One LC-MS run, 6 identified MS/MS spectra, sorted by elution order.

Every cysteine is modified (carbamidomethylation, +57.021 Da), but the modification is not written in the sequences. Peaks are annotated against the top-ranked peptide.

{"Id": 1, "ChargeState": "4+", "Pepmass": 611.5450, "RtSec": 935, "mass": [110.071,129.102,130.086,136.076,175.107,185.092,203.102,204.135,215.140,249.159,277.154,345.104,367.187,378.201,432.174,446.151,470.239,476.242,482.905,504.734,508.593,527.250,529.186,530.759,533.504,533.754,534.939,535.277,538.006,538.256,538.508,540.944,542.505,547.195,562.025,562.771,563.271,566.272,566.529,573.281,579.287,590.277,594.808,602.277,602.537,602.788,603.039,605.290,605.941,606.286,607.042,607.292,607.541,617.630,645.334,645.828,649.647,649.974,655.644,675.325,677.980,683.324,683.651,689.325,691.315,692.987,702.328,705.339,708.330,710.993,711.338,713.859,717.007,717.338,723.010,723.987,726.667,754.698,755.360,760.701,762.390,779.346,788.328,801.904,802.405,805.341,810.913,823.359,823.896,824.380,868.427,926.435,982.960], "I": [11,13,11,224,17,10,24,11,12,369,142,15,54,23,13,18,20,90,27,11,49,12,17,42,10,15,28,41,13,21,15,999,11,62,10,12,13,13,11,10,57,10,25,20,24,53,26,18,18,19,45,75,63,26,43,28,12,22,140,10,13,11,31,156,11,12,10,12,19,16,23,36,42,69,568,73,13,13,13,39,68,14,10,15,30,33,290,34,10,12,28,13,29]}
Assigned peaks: 367.187 [y6++] | 530.759 [y9++ +PTE] | 594.808 [y10++ +K] | 645.334 [y11++ +T] | 713.859 [y12++ +H] | 476.242 [y12+++] | 762.390 [y13++ +P] | 508.593 [y13+++] | 810.913 [y14++ +P] | 540.944 [y14+++] | 868.427 [y15++ +D] | 579.287 [y15+++] | 617.630 [y16+++ +D] | 982.960 [y17++ +N] | 655.644 [y17+++] | 689.325 [y18+++ +T] | 723.010 [y19+++ +T] | 542.505 [y19++++] | 760.701 [y20+++ +L] | 277.154 [b2+ +YL] | 378.201 [b3+ +T] | 705.339 [y12-NH3++] | 801.904 [y14-H2O++] | 802.405 [y14-NH3++] | 805.341 [b7-H2O+] | 683.324 [b12-H2O++] | 249.159 [a2+] | 607.042 [precursor-H2O++++] | 607.292 [precursor-NH3++++] | 175.107 [int TT-CO] | 185.092 [int TT-H2O] | 203.102 [int TT] | 215.140 [int LT] | 345.104 [int NDD] | 432.174 [int TTND] | 446.151 [int TNDD] | 110.071 [imm H] | 136.076 [imm Y] | 607.541 [precursor-NH3++++ 13C]
Best candidate: YLTTNDDPPHTKPTENRNSSR (confidence 0.99)
Modifications: none

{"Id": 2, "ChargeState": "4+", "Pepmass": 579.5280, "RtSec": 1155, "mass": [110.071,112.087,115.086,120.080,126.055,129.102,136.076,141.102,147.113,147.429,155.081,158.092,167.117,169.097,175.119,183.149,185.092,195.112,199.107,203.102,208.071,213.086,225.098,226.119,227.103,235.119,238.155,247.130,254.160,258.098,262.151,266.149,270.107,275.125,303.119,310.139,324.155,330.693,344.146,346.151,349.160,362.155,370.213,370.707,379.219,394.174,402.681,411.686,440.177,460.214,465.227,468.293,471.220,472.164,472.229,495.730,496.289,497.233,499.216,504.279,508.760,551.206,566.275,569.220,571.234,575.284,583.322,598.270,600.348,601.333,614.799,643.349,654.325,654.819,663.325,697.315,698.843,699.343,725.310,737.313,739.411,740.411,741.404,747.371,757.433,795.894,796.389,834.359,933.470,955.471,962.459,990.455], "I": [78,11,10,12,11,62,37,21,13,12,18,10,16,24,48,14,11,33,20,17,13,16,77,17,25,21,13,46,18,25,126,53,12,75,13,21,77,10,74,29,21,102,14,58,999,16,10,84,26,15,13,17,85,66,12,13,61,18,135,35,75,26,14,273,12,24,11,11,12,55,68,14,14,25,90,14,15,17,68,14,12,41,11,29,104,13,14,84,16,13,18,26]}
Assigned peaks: 175.119 [y1+ +R] | 262.151 [y2+ +S] | 504.279 [y4+ +IE] | 330.693 [y5++ +R] | 757.433 [y6+ +P] | 379.219 [y6++] | 508.760 [y9++ +GSD] | 566.275 [y10++ +D] | 614.799 [y11++ +P] | 663.325 [y12++ +P] | 698.843 [y13++ +A] | 747.371 [y14++ +P] | 795.894 [y15++ +P] | 225.098 [b2+ +SH] | 362.155 [b3+ +H] | 499.216 [b4+ +H] | 725.310 [b6+ +PE] | 411.686 [b7++ +P] | 460.214 [b8++ +P] | 990.455 [b9+ +A] | 495.730 [b9++] | 158.092 [y1-NH3+] | 643.349 [y5-NH3+] | 740.411 [y6-NH3+] | 370.213 [y6-H2O++] | 370.707 [y6-NH3++] | 654.325 [y12-H2O++] | 344.146 [b3-H2O+] | 402.681 [b7-H2O++] | 471.220 [a4+] | 697.315 [a6+] | 962.459 [a9+] | 141.102 [int PA-CO] | 167.117 [int PP-CO] | 169.097 [int PA] | 185.092 [int PD-CO] | 195.112 [int PP] | 199.107 [int PE-CO] | 213.086 [int PD] | 227.103 [int PE] | 235.119 [int HP] | 247.130 [int HH-CO] | 254.160 [int PR] | 266.149 [int PPA] | 270.107 [int PDG] | 275.125 [int HH] | 310.139 [int PPD] | 324.155 [int PEP] | 472.164 [int PDGSD] | 496.289 [int PRIE] | 569.220 [int PPDGSD] | 575.284 [int PPAPPD] | 583.322 [int PRIES] | 110.071 [imm H] | 112.087 [imm R-NH3] | 699.343 [y13++ 13C] | 796.389 [y15++ 13C]
Best candidate: SHHHPEPPAPPDGSDPRIESR (confidence 0.99)
Modifications: none

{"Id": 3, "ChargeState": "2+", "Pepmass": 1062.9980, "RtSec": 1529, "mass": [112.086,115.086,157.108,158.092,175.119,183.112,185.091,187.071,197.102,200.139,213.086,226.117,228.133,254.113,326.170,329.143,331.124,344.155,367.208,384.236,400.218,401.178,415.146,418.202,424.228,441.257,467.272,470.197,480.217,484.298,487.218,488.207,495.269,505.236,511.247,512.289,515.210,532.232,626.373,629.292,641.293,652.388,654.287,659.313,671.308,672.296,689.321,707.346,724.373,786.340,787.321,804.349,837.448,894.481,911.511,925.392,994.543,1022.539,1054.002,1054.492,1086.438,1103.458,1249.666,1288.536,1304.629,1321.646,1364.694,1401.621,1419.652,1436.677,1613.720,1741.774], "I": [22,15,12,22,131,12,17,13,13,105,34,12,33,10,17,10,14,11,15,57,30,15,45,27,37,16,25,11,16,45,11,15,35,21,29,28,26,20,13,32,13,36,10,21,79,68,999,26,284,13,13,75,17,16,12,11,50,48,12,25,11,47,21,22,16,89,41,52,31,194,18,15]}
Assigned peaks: 175.119 [y1+ +R] | 418.202 [y4+ +GGE] | 505.236 [y5+ +S] | 689.321 [y7+ +PS] | 804.349 [y8+ +D] | 1103.458 [y11+ +PSD] | 1288.536 [y13+ +GQ] | 1401.621 [y14+ +L] | 1613.720 [y16+ +PD] | 1741.774 [y18+ +GA] | 228.133 [b2+ +NI] | 384.236 [b3+ +R] | 441.257 [b4+ +G] | 512.289 [b5+ +A] | 724.373 [b7+ +PD] | 837.448 [b8+ +L] | 894.481 [b9+ +G] | 1022.539 [b10+ +Q] | 1321.646 [b13+ +PSD] | 1436.677 [b14+ +D] | 157.108 [y1-H2O+] | 158.092 [y1-NH3+] | 344.155 [y3-NH3+] | 401.178 [y4-NH3+] | 488.207 [y5-NH3+] | 671.308 [y7-H2O+] | 672.296 [y7-NH3+] | 786.340 [y8-H2O+] | 787.321 [y8-NH3+] | 1086.438 [y11-NH3+] | 367.208 [b3-NH3+] | 424.228 [b4-NH3+] | 495.269 [b5-NH3+] | 707.346 [b7-NH3+] | 1304.629 [b13-NH3+] | 1419.652 [b14-NH3+] | 200.139 [a2+] | 484.298 [a5+] | 994.543 [a10+] | 1054.002 [precursor-H2O++] | 1054.492 [precursor-NH3++] | 185.091 [int PS] | 187.071 [int GE] | 213.086 [int PD] | 226.117 [int QP] | 326.170 [int PDL] | 329.143 [int PSSG] | 331.124 [int SGGE] | 415.146 [int PSDD] | 511.247 [int PDLGQ] | 515.210 [int PSSGGE] | 112.086 [imm R-NH3]
Best candidate: NIRGAPDLGQPSDDPSSGGER (confidence 0.99)
Modifications: none

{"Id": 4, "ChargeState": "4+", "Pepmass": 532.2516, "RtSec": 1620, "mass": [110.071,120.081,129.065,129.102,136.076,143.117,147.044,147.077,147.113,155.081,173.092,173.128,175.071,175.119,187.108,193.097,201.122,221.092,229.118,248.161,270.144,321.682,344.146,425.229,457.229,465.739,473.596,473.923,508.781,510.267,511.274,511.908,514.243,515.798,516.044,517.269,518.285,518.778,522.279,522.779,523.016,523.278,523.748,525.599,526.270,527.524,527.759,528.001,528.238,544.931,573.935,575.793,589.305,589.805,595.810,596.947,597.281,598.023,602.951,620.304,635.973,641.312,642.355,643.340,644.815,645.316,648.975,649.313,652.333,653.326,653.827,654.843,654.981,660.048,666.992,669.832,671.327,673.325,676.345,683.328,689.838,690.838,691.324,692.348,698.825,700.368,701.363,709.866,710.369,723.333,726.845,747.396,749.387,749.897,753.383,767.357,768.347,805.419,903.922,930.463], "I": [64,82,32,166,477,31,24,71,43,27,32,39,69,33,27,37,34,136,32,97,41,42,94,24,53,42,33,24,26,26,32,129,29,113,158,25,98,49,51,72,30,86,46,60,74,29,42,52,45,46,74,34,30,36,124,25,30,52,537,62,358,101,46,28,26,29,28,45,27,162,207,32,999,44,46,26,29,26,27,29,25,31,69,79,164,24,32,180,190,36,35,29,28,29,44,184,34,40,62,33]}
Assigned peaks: 175.119 [y1+ +R] | 425.229 [y8++] | 518.285 [y10++ +SV] | 575.793 [y11++ +D] | 641.312 [y12++ +M] | 698.825 [y13++ +D] | 767.357 [y14++ +H] | 511.908 [y14+++] | 544.931 [y15+++ +V] | 573.935 [y16+++ +S] | 903.922 [y17++ +S] | 602.951 [y17+++] | 635.973 [y18+++ +V] | 654.981 [y19+++ +G] | 221.092 [b2+ +YG] | 193.097 [a2+] | 528.001 [precursor-NH3++++] | 147.077 [int SS-CO] | 173.128 [int TV-CO] | 175.071 [int SS] | 187.108 [int VS] | 201.122 [int TV] | 110.071 [imm H] | 136.076 [imm Y]
Best candidate: YGVSSVHDMDSVSSRTVGSR (confidence 0.99)
Modifications: none

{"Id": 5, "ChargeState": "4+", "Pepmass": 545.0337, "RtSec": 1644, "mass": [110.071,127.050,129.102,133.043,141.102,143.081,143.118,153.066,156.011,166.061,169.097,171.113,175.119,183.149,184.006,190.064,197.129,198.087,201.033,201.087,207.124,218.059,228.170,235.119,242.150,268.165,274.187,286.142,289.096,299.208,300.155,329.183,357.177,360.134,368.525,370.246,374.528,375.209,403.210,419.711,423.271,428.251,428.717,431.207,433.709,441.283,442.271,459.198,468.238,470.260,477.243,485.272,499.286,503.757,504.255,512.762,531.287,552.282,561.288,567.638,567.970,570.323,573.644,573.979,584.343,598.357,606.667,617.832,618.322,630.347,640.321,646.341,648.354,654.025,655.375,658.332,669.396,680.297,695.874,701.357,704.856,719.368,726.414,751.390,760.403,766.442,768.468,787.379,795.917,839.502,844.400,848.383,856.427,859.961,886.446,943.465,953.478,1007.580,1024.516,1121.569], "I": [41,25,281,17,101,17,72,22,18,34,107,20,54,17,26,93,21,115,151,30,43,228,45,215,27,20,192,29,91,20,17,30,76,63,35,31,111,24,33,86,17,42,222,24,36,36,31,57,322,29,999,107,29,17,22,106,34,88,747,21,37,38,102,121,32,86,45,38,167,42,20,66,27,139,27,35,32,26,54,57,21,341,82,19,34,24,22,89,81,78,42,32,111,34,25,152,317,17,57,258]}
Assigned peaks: 175.119 [y1+ +R] | 274.187 [y2+ +V] | 531.287 [y4+ +QE] | 618.322 [y5+ +S] | 719.368 [y6+ +T] | 856.427 [y7+ +H] | 428.717 [y7++] | 953.478 [y8+ +P] | 477.243 [y8++] | 1024.516 [y9+ +A] | 512.762 [y9++] | 1121.569 [y10+ +P] | 561.288 [y10++] | 374.528 [y10+++] | 617.832 [y11++ +I] | 646.341 [y12++ +G] | 695.874 [y13++ +V] | 760.403 [y14++ +E] | 795.917 [y15++ +A] | 859.961 [y16++ +K] | 573.644 [y16+++] | 606.667 [y17+++ +V] | 630.347 [y18+++ +A] | 654.025 [y19+++ +A] | 218.059 [b2+ +GC] | 289.096 [b3+ +A] | 360.134 [b4+ +A] | 459.198 [b5+ +V] | 658.332 [b7+ +KA] | 787.379 [b8+ +E] | 886.446 [b9+ +V] | 943.465 [b10+ +G] | 701.357 [y6-H2O+] | 419.711 [y7-H2O++] | 468.238 [y8-H2O++] | 503.757 [y9-H2O++] | 552.282 [y10-H2O++] | 751.390 [y14-H2O++] | 640.321 [b7-H2O+] | 190.064 [a2+] | 431.207 [a5+] | 141.102 [int PA-CO] | 143.081 [int AA] | 143.118 [int AV-CO] | 169.097 [int PA] | 171.113 [int AV] | 201.087 [int AE] | 207.124 [int PH-CO] | 228.170 [int VK] | 235.119 [int PH] | 242.150 [int AAV] | 268.165 [int GIP] | 286.142 [int EVG] | 299.208 [int AVK] | 300.155 [int AEV] | 329.183 [int KAE] | 357.177 [int QEV] | 370.246 [int AAVK] | 403.210 [int PAPH] | 428.251 [int VKAE] | 504.255 [int PAPHT] | 680.297 [int PHTSQE] | 110.071 [imm H] | 133.043 [imm C(cam)] | 573.979 [y16+++ 13C]
Best candidate: GCAAVKAEVGIPAPHTSQEVR (confidence 0.99)
Modifications: only the fixed ones

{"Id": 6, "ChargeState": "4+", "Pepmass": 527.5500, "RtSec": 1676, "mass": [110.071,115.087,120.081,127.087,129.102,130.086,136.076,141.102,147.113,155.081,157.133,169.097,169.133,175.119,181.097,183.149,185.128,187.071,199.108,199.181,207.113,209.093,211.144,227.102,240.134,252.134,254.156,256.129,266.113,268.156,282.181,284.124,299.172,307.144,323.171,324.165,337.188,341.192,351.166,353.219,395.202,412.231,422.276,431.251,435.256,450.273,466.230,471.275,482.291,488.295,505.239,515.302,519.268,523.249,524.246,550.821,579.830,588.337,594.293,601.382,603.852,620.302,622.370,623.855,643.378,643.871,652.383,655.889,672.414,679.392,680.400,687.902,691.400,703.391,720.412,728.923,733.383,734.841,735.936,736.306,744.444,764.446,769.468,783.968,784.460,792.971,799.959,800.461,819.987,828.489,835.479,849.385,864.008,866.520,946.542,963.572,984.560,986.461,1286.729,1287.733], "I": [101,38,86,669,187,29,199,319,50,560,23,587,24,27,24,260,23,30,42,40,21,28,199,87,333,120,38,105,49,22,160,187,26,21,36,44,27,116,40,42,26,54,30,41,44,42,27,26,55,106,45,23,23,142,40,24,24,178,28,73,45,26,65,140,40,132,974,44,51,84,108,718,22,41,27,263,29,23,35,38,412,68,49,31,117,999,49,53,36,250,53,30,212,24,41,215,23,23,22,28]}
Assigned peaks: 147.113 [y1+ +K] | 488.295 [y4+ +GRQ] | 601.382 [y5+ +L] | 672.414 [y6+ +A] | 769.468 [y7+ +P] | 866.520 [y8+ +P] | 963.572 [y9+ +P] | 482.291 [y9++] | 603.852 [y11++ +SR] | 652.383 [y12++ +P] | 435.256 [y12+++] | 687.902 [y13++ +A] | 744.444 [y14++ +L] | 792.971 [y15++ +P] | 828.489 [y16++ +A] | 864.008 [y17++ +A] | 155.081 [b2+ +GP] | 284.124 [b3+ +E] | 523.249 [b6+ +PAA] | 620.302 [b7+ +P] | 733.383 [b8+ +L] | 129.102 [y1-H2O+] | 130.086 [y1-NH3+] | 946.542 [y9-NH3+] | 1286.729 [y12-NH3+] | 643.378 [y12-H2O++] | 643.871 [y12-NH3++] | 679.392 [y13-NH3++] | 735.936 [y14-NH3++] | 783.968 [y15-H2O++] | 784.460 [y15-NH3++] | 266.113 [b3-H2O+] | 505.239 [b6-H2O+] | 127.087 [a2+] | 256.129 [a3+] | 141.102 [int PA-CO] | 157.133 [int LA-CO] | 169.097 [int PA] | 183.149 [int PL-CO] | 185.128 [int LA] | 199.108 [int PE-CO] | 209.093 [int PE-H2O] | 211.144 [int PL] | 227.102 [int PE] | 240.134 [int PAA] | 282.181 [int APL] | 337.188 [int PAAP] | 341.192 [int PSR] | 353.219 [int AAPL] | 412.231 [int APSR] | 450.273 [int PAAPL] | 466.230 [int PEPAA] | 622.370 [int PLAPSR] | 1287.733 [y12-NH3+ 13C]
Best candidate: GPEPAAPLAPSRPPPALGRQK (confidence 0.99)
Modifications: none

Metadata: Conditions of this sample: run type: standard. Fragmentation mode: HCD. Origin: chemical peptide synthesis.